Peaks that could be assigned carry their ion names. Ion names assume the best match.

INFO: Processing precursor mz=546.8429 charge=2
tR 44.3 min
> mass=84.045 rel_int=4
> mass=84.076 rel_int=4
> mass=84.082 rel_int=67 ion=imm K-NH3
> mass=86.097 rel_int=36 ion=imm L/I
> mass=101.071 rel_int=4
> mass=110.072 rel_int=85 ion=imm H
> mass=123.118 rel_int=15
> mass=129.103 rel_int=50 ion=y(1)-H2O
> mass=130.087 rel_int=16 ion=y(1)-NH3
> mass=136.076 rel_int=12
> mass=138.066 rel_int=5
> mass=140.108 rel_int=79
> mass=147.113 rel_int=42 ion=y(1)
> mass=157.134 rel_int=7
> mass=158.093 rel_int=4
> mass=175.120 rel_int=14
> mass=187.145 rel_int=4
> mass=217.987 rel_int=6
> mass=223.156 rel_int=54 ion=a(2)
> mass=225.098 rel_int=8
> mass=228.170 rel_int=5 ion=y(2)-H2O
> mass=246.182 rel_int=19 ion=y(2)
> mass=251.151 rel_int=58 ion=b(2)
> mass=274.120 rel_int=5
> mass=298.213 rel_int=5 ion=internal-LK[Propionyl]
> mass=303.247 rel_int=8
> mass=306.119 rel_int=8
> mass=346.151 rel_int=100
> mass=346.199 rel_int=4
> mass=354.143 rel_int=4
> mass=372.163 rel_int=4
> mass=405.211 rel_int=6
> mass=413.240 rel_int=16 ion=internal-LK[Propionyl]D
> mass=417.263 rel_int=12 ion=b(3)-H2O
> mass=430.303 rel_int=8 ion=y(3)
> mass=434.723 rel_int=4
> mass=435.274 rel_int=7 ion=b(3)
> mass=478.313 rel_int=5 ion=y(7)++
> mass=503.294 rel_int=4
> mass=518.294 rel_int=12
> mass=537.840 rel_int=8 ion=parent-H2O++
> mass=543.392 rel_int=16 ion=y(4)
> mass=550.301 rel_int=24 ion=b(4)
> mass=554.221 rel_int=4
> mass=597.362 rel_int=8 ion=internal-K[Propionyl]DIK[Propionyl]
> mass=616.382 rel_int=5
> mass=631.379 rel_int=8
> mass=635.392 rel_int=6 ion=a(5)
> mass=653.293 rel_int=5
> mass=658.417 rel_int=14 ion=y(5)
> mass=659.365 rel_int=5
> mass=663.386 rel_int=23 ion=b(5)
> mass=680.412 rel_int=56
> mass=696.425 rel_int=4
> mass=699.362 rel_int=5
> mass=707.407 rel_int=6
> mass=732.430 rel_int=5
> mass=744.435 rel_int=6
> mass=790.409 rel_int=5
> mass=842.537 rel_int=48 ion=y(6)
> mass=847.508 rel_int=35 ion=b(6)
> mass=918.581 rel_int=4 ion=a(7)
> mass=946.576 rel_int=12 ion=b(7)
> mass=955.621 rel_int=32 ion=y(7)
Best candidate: HLK[Propionyl]DIK[Propionyl]VK
Confidence: highly likely
Explained intensity: 62%
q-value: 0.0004
Species: Homo sapiens
Measured neutral mass: 1091.671 Da
Stretches of unproven order: none

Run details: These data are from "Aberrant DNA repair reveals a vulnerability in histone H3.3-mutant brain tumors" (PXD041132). The origin of the sample is Homo sapiens. Experimental condition: strain: U2OS; material: cells (histone gel bands from total extract). Digestion of the proteins employed trypsin. Spectra were recorded on Q Exactive HF using HCD fragmentation.